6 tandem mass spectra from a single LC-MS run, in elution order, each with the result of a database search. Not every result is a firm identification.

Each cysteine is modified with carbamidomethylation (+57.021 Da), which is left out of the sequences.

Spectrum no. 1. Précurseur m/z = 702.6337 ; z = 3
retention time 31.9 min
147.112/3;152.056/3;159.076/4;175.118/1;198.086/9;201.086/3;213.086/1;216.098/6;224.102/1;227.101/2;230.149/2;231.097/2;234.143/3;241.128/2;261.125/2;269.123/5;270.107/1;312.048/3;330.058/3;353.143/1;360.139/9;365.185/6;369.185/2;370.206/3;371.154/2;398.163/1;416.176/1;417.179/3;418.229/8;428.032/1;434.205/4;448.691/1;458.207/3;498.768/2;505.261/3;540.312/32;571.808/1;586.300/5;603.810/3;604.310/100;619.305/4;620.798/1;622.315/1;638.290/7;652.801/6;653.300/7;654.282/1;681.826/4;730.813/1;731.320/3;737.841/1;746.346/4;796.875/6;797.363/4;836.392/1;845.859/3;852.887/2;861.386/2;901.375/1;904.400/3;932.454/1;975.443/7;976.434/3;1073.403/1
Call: AGSAETESATKAS(+79.97)TDNSPSSK [moderate]; alternatively AGSAETESATKAST(+79.97)DNSPSSK [very low]
Fragment annotation (top candidate):
  147.11 y1+
  234.14 y2+
  418.23 y4+
  505.26 y5+
  619.31 y6+
  1073.40 y10+
  730.81 y14++
  845.86 y16++
  216.10 b3+
  416.18 b5+
  904.40 y9-H3PO4+
  975.44 y10-H3PO4+
  681.83 y14-H3PO4++
  746.35 y15-H3PO4++
  796.88 y16-H3PO4++
  861.39 y17-H3PO4++
  901.38 y17-H2O++
  198.09 b3-H2O+
  269.12 b4-H2O+
  398.16 b5-H2O+
  360.14 internal-ETE

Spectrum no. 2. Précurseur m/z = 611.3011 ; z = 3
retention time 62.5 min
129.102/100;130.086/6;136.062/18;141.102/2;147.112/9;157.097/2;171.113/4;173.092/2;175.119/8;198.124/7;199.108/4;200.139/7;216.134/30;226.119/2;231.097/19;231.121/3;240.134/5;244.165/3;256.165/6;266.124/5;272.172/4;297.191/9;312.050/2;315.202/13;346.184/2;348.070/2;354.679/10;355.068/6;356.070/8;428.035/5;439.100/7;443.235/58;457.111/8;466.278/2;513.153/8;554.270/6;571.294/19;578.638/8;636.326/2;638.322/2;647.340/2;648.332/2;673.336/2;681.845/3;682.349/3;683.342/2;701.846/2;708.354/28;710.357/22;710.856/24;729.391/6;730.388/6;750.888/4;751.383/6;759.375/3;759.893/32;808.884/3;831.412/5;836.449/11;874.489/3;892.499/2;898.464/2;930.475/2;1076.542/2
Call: SKVGS(+79.97)TENIKHQPGGGR [moderate]; alternatively SKVGST(+79.97)ENIKHQPGGGR [very low]
Fragment annotation (top candidate):
  175.12 y1+
  346.18 y4+
  443.24 y5+
  571.29 y6+
  708.35 y7+
  354.68 y7++
  836.45 y8+
  647.34 y12++
  808.88 y15++
  216.13 b2+
  315.20 b3+
  554.27 y6-NH3+
  638.32 y12-H2O++
  681.85 y13-H3PO4++
  710.36 y14-H3PO4++
  759.89 y15-H3PO4++
  198.12 b2-H2O+
  199.11 b2-NH3+
  297.19 b3-H2O+
  898.46 b9-H3PO4+
  578.64 precursor-H3PO4+++
  129.10 internal-VG-CO
  157.10 internal-VG
  226.12 internal-QP
  231.10 internal-TE
  266.12 internal-HQ
  682.35 y13-H3PO4++ 13C
  710.86 y14-H3PO4++ 13C

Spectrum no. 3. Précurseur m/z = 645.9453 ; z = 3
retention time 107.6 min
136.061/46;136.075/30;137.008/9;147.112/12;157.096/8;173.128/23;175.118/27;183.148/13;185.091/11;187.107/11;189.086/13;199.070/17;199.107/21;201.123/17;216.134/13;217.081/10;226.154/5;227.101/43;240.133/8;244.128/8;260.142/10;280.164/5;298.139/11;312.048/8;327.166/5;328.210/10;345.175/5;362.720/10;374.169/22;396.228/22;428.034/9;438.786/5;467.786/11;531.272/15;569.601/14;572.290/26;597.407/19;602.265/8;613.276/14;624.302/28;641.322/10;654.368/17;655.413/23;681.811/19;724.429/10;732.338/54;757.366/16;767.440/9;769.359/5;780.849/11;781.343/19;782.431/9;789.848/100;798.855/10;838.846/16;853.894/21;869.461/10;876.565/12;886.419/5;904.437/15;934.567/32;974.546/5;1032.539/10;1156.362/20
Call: MKDTDS(+79.97)EEEIREAFR [very high]
Calculated mass: 1934.8081 Da
Cleavages seen: 4 of 14
Order taken from the database: D3-E9, I10-F14
Fragment annotation:
  175.12 y1+
  396.23 y6++
  838.85 y13++
  602.27 y14+++
  260.14 b2+
  624.30 y10-H3PO4++
  681.81 y11-H3PO4++
  732.34 y12-H3PO4++
  789.85 y13-H3PO4++
  853.89 y14-H3PO4++
  327.17 internal-KDT-H2O
  345.18 internal-KDT

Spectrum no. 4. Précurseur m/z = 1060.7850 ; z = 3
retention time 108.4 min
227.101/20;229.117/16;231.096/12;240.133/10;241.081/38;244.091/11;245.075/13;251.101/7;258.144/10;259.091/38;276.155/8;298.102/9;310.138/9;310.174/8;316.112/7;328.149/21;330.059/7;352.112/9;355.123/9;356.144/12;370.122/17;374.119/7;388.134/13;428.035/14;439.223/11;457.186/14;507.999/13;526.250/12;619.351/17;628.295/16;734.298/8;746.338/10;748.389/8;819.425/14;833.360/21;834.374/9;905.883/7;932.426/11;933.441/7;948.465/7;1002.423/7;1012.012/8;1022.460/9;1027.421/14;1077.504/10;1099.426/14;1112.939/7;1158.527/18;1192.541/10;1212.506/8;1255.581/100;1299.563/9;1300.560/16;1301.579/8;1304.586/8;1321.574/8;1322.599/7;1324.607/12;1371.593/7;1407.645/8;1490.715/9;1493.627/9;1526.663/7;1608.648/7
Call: TPEEGGYSYDISEKTTS(+79.97)PPEVSGYSYEK [high]; alternatively TPEEGGYSYDISEKT(+79.97)TSPPEVSGYSYEK [very low]
Calculated mass: 3179.3384 Da
Cleavages seen: 14 of 27
Order taken from the database: T1-E3, G5-Y7, S8-D10, E13-S17, P19-E20, G23-Y24, E27-K28
Fragment annotation (top candidate):
  276.16 y2+
  439.22 y3+
  526.25 y4+
  746.34 y6+
  833.36 y7+
  932.43 y8+
  1158.53 y10+
  1255.58 y11+
  628.30 y11++
  328.15 b3+
  457.19 b4+
  734.30 b7+
  1099.43 b10+
  1212.51 b11+
  1299.56 b12+
  1371.59 b25++
  258.14 y2-H2O+
  1324.61 y12-H3PO4+
  310.14 b3-H2O+
  1322.60 b25-H3PO4++
  244.09 internal-EGG
  298.10 internal-EEG-H2O
  316.11 internal-EEG
  356.14 internal-PEE

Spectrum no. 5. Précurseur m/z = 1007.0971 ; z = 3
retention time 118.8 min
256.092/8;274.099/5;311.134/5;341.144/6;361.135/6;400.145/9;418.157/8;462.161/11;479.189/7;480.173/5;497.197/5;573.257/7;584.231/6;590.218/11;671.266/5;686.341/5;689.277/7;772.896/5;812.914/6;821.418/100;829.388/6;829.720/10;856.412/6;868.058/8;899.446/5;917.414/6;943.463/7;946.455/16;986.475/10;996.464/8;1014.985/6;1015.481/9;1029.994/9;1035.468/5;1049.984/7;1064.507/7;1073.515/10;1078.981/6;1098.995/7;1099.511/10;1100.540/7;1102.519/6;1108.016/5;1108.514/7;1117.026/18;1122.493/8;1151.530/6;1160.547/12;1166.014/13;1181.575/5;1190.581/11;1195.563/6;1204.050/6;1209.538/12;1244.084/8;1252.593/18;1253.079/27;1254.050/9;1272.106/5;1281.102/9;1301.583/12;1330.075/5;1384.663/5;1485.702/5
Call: ASDSGPSSSSSSSSS(+79.97)PPRTPFPYITCHR [moderate]; alternatively ASDSGPSSSSSSSS(+79.97)SPPRTPFPYITCHR [very low]
Fragment annotation (top candidate):
  573.26 y4+
  686.34 y5+
  946.46 y7+
  1190.58 y9+
  772.90 y12++
  821.42 y13++
  1035.47 y17++
  1078.98 y18++
  1122.49 y19++
  1166.01 y20++
  1209.54 y21++
  1301.58 y23++
  1330.08 y24++
  274.10 b3+
  361.14 b4+
  418.16 b5+
  689.28 b8+
  812.91 y13-NH3++
  899.45 y15-H3PO4++
  986.48 y17-H3PO4++
  1029.99 y18-H3PO4++
  1073.52 y19-H3PO4++
  1117.03 y20-H3PO4++
  1160.55 y21-H3PO4++
  1204.05 y22-H3PO4++
  1252.59 y23-H3PO4++
  1281.10 y24-H3PO4++
  256.09 b3-H2O+
  400.15 b5-H2O+
  497.20 b6-H2O+
  584.23 b7-H2O+
  671.27 b8-H2O+

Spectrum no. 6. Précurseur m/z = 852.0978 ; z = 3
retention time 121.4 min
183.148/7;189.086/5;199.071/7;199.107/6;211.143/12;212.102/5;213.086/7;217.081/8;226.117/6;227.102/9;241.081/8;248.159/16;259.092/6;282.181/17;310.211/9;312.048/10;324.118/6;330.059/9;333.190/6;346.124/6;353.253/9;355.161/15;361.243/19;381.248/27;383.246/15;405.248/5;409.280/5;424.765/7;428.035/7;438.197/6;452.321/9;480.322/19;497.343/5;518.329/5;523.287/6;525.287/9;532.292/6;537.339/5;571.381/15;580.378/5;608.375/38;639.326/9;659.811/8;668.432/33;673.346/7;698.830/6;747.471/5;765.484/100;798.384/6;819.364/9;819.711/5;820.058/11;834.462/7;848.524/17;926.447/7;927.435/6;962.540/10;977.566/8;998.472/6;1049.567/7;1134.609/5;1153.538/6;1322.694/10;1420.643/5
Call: APLVVQPEQTASEEET(+79.97)PPPLLTK [very high]
Calculated mass: 2553.2615 Da
Cleavages seen: 11 of 22
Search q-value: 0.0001
Source protein: Apoptotic chromatin condensation inducer in the nucleus (ACIN1, A0A1D5QZ94)
Location: 398-420
Order taken from the database: A1-L3, P7-E8, Q9-A11, S12-T16, P19-L20, T22-K23
Fragment annotation:
  248.16 y2+
  361.24 y3+
  571.38 y5+
  668.43 y6+
  765.48 y7+
  383.25 y7++
  1420.64 y12+
  282.18 b3+
  381.25 b4+
  480.32 b5+
  608.38 b6+
  834.46 b8+
  1134.61 b11+
  747.47 y7-H2O+
  848.52 y8-H3PO4+
  424.77 y8-H3PO4++
  977.57 y9-H3PO4+
  353.25 a4+
  452.32 a5+
  580.38 a6+
  183.15 internal-PL-CO
  189.09 internal-SE-CO
  199.07 internal-SE-H2O
  199.11 internal-PE-CO
  211.14 internal-PL
  217.08 internal-SE
  226.12 internal-QP
  227.10 internal-PE
  241.08 internal-EE-H2O
  259.09 internal-EE
  310.21 internal-PLV
  346.12 internal-SEE
  355.16 internal-QPE
  405.25 internal-PPPL
  409.28 internal-PLVV
  518.33 internal-PPPLL
  537.34 internal-PLVVQ

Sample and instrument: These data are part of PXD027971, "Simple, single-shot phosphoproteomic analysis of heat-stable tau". The study covers Macaca mulatta and Rattus norvegicus. Sample details: material: dorsolateral prefrontal cortex; time: 28.6 years of age; age group: aged; extract: heat-stable fraction, TiO2 phosphopeptide enrichment. Proteolytic enzyme: trypsin. Which instrument? Q Exactive.